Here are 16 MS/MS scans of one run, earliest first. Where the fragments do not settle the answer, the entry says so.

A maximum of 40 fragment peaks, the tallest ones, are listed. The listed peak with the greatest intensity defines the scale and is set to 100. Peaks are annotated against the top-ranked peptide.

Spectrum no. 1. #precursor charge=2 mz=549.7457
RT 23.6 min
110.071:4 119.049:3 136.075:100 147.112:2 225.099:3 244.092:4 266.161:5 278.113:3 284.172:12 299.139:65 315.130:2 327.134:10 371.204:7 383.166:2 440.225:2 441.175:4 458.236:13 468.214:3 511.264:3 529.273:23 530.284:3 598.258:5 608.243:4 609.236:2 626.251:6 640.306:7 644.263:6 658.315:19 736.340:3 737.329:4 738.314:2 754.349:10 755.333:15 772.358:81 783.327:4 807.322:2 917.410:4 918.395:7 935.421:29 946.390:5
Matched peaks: {"136.08": "imm(Y)", "772.36": "y7", "299.14": "a2", "935.42": "y8", "529.27": "y5", "658.32": "y6", "755.33": "y7-NH3", "458.24": "y4", "284.17": "y2", "754.35": "y7-H2O", "327.13": "b2", "371.20": "y3", "640.31": "y6-H2O", "918.40": "y8-NH3", "266.16": "y2-H2O", "110.07": "imm(H)", "244.09": "int NE", "917.41": "y8-H2O", "441.18": "b3", "278.11": "int YN", "511.26": "y5-H2O", "468.21": "y8++", "225.10": "int SH", "383.17": "int ASSH", "315.13": "int NEA", "440.23": "y4-H2O", "147.11": "y1"}
Top hit: YYNEASSHK (very high)
Modifications: none
Elemental formula: C48H67N13O17
Cleavages seen: 8 of 8
Organism: Rattus norvegicus
Order not fixed by the main ion series: none

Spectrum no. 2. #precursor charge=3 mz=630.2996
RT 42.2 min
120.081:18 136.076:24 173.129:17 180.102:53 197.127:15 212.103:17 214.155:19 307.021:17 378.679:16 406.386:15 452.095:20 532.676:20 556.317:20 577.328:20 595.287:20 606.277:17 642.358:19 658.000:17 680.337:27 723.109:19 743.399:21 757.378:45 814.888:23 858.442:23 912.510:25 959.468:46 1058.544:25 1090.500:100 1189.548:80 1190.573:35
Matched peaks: {"1090.50": "y9", "1189.55": "y10", "757.38": "y13++", "680.34": "y5", "136.08": "imm(Y)", "814.89": "y14++", "595.29": "y10++"}
Top hit: IM(ox)DPNIVGSEHYD(cam)VAR (very low)

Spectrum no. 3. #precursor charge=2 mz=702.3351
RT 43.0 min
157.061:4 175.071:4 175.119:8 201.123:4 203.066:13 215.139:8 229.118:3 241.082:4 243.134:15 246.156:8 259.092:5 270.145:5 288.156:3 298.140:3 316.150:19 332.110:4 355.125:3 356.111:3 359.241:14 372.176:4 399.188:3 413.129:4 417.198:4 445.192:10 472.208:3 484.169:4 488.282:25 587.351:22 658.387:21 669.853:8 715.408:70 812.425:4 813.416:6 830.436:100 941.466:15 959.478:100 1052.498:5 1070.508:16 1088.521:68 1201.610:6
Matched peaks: {"959.48": "y9", "830.44": "y8", "715.41": "y7", "1088.52": "y10", "488.28": "y4", "587.35": "y5", "658.39": "y6", "316.15": "b3", "1070.51": "y10-H2O", "941.47": "y9-H2O", "243.13": "int IE", "359.24": "y3", "203.07": "b2", "445.19": "b4", "175.12": "y1", "246.16": "y2", "215.14": "int IE-CO", "813.42": "y8-NH3", "1201.61": "y11", "259.09": "int EE", "241.08": "int EE-H2O", "201.12": "int DI-CO", "417.20": "a4", "175.07": "a2", "812.43": "y8-H2O", "372.18": "int IEE", "298.14": "b3-H2O", "288.16": "a3", "229.12": "int DI"}
Top hit: SDIEEN(deam)GAVEIAR (very high)
Modifications: deamidation on N6
Elemental formula: C57H94N16O25
Cleavages seen: 11 of 12
Organism: Rattus norvegicus
Order not fixed by the main ion series: S1-D2

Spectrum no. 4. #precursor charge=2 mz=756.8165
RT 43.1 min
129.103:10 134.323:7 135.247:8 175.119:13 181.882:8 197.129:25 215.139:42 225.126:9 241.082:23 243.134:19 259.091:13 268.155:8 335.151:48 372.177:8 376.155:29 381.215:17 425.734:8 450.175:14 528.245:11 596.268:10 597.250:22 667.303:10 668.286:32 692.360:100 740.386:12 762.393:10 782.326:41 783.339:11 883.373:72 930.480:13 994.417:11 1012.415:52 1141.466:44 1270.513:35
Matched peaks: {"883.37": "y7", "1012.42": "y8", "335.15": "y2", "1141.47": "y9", "215.14": "a2", "782.33": "y6", "1270.51": "y10", "668.29": "y5", "241.08": "int EE-H2O", "597.25": "y4", "243.13": "b2", "450.18": "y3", "175.12": "y1", "259.09": "int EE", "994.42": "y8-H2O", "225.13": "b2-H2O", "372.18": "b3"}
Top hit: ELEEETNAFN(deam)C(cam)R (very high)
Modifications: deamidation on N10 and carbamidomethylation on C11
Elemental formula: C61H93N17O26S
Cleavages seen: 10 of 11
Organism: Rattus norvegicus
Order not fixed by the main ion series: E1-L2

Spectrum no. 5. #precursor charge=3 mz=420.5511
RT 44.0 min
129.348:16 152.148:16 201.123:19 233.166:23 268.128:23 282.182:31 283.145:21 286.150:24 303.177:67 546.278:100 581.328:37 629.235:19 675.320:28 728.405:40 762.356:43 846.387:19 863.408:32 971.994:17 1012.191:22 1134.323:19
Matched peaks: no ion series assigned
Top hit: not identified

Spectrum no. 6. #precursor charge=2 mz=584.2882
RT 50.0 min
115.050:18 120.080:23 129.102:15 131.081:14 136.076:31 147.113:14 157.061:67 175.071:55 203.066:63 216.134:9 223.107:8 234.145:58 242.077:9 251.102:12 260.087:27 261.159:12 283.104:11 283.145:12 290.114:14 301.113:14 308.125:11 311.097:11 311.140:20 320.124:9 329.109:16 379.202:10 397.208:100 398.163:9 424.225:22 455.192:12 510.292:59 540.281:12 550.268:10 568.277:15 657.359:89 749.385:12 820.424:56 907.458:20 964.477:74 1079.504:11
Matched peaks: {"120.08": "imm(F)", "129.10": "y1-H2O", "147.11": "y1", "749.39": "y6", "320.12": "b3"}
Top hit: FGDVVDC(pam)TLK (very low)

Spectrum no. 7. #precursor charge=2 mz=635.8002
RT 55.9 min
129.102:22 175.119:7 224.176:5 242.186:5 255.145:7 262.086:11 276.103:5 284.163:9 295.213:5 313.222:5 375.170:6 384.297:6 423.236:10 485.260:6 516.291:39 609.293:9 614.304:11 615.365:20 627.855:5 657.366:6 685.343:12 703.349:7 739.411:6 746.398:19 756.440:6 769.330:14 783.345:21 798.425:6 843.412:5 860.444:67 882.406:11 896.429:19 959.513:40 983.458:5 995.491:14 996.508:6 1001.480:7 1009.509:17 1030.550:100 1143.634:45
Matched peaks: {"783.35": "y6", "896.43": "y7", "1009.51": "y8", "262.09": "b2", "423.24": "y3", "609.29": "y5", "175.12": "y1", "375.17": "b3"}
Top hit: TC(cam)LIC(pam)ADTFR (moderate)

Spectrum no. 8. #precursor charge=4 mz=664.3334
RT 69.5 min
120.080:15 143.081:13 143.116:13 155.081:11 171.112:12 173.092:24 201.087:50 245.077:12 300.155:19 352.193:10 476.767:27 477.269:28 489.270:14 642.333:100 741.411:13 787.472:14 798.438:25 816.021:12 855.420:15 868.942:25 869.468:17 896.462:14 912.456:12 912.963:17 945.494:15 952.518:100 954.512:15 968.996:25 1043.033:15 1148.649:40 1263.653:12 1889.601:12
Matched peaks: no ion series assigned
Top hit: none found

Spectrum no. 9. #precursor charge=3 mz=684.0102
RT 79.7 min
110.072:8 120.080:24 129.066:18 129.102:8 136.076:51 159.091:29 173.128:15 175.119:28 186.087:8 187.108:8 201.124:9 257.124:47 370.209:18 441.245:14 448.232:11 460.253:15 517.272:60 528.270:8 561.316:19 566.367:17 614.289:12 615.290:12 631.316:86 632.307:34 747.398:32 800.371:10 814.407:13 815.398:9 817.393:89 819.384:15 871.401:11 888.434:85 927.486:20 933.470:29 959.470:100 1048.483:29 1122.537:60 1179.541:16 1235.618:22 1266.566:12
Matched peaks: {"959.47": "y9", "817.39": "y7", "631.32": "y6", "888.43": "y8", "1122.54": "y10", "517.27": "y5", "136.08": "imm(Y)", "257.12": "b3", "159.09": "imm(W)", "175.12": "y1", "1235.62": "y11", "927.49": "b10", "129.07": "b2", "370.21": "b4", "460.25": "y4", "441.25": "b5", "814.41": "b9", "615.29": "y6-NH3 13C", "614.29": "y6-NH3", "871.40": "y8-NH3", "800.37": "y7-NH3", "186.09": "int GQ"}
Top hit: GAQIASTGQLYAAWNGGLDR isolated at M+1 (very high)
Modifications: none
Elemental formula: C89H137N27O29
Cleavages seen: 13 of 19
Organism: Rattus norvegicus
Order not fixed by the main ion series: G1-A2, S6-Q9, G17-D19

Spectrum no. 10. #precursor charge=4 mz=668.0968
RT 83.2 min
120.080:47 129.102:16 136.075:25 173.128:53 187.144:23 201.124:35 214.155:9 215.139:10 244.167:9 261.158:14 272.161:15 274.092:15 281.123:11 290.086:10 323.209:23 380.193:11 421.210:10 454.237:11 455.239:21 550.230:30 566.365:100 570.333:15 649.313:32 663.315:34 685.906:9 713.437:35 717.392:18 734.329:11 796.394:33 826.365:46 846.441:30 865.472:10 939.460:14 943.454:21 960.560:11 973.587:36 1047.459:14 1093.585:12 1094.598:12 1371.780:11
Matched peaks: no ion series assigned
Top hit: unknown

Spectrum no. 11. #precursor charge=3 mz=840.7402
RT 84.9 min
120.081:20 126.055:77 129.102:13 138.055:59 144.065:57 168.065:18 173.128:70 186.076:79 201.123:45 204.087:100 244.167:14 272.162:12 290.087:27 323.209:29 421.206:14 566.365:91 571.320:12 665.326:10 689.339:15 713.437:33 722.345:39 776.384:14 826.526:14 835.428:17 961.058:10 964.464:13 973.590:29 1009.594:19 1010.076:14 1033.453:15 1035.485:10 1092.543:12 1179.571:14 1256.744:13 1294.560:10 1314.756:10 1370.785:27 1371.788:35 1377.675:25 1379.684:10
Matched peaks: no ion series assigned
Top hit: unknown

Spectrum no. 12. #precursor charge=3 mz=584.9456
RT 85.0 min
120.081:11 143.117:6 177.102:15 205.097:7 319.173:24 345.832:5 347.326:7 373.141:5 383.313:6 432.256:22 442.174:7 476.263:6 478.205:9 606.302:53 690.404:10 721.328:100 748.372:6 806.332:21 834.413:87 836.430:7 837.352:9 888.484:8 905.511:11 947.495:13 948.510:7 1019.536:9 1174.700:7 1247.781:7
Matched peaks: {"721.33": "y6", "834.41": "y7", "606.30": "y5", "319.17": "y3", "432.26": "y4", "806.33": "b8", "177.10": "a2", "947.50": "y8", "120.08": "imm(F)", "205.10": "b2"}
Top hit: GFGTDEQAIIDC(pam)LGSR (low)

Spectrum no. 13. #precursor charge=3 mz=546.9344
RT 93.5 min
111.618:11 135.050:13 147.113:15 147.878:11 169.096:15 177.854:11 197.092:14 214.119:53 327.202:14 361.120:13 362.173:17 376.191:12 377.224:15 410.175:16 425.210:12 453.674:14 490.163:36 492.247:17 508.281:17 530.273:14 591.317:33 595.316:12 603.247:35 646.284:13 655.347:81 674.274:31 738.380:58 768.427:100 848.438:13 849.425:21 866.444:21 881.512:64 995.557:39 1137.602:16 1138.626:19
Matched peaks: {"738.38": "y6", "490.16": "b4", "603.25": "b5", "591.32": "y5", "674.27": "b6", "866.44": "y7", "849.43": "y7-NH3", "362.17": "int FVD", "492.25": "y4", "147.11": "y1", "377.22": "y3", "848.44": "y7-H2O", "646.28": "a6", "361.12": "b3", "425.21": "y7-NH3++"}
Top hit: C(cam)GE(me)EIAVQFVDMVK (moderate); alternatively C(cam)GEE(me)IAVQFVDMVK (very low)
Positional isomers that this scan does not fully resolve.
Organism: Rattus norvegicus

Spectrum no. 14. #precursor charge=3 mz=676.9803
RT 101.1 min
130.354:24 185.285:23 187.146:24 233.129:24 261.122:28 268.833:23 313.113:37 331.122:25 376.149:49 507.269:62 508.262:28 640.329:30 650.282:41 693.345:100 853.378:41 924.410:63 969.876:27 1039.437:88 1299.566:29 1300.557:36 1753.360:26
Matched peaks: {"693.35": "y5", "1039.44": "y8", "924.41": "y7", "507.27": "y4", "376.15": "int PYD", "650.28": "y10++", "853.38": "y6", "313.11": "b3-H2O", "640.33": "b6-H2O", "1299.57": "y10", "261.12": "int PY", "331.12": "b3", "233.13": "int PY-CO"}
Top hit: DNTLTLAPYDAC(cam)WNAFR isolated at M+1 (high)
Modifications: carbamidomethylation on C12
Elemental formula: C90H130N24O28S
Cleavages seen: 7 of 16
Organism: Rattus norvegicus
Order not fixed by the main ion series: D1-T3, L4-A7, P8-Y9, N14-R17

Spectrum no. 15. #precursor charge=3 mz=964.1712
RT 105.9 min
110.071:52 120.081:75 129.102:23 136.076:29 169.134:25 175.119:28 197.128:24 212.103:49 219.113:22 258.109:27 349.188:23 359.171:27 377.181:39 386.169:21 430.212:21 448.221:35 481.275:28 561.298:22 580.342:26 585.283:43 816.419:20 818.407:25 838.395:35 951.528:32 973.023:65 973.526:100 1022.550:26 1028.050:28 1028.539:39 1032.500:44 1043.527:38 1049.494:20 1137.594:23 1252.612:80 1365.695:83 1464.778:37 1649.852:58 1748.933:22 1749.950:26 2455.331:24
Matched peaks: {"973.53": "y17++ 13C", "1365.70": "y11", "1252.61": "y10", "120.08": "imm(F)", "973.02": "y17++", "1649.85": "y14", "212.10": "b3-H2O", "377.18": "b4", "1028.54": "y18-NH3++", "1043.53": "b10", "1464.78": "y12", "448.22": "b5", "951.53": "y7", "136.08": "imm(Y)", "1028.05": "y18-H2O++", "481.28": "int PVVNA", "175.12": "y1", "258.11": "int QE", "359.17": "b4-H2O", "1022.55": "y8", "1749.95": "y15 13C", "169.13": "int PV-CO", "818.41": "b8", "197.13": "int PV", "349.19": "a4", "1137.59": "y9", "561.30": "b6", "1748.93": "y15", "219.11": "int AF", "430.21": "b5-H2O", "386.17": "int QEQ", "816.42": "y14-H2O++"}
Top hit: ASAFALQEQPVVNAVIDDATK(cam)EVVYR (low); alternatively ASAFALQEQPVVNAVIDDATKE(cam)VVYR (very low)
Positional isomers that this scan does not fully resolve.

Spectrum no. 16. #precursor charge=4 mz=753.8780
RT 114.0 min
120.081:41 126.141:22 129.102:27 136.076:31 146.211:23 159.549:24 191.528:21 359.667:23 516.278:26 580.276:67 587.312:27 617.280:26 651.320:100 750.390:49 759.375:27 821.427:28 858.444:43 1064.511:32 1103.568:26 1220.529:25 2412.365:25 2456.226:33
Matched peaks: {"651.32": "y7", "580.28": "y6", "750.39": "y8", "858.44": "b9", "120.08": "imm(F)", "1064.51": "y11", "821.43": "y9", "129.10": "y1-H2O"}
Top hit: VSMELGGLAPFIVFDSANVDQAVAGAM(ox)ASK isolated at M+1 (low)

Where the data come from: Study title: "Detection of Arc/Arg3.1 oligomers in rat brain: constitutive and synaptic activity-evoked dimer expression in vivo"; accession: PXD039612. In terms of species, the sample is from Rattus norvegicus. The sample was digested using trypsin. The mass spectrometer used was Orbitrap Exploris 480, with HCD as the fragmentation method.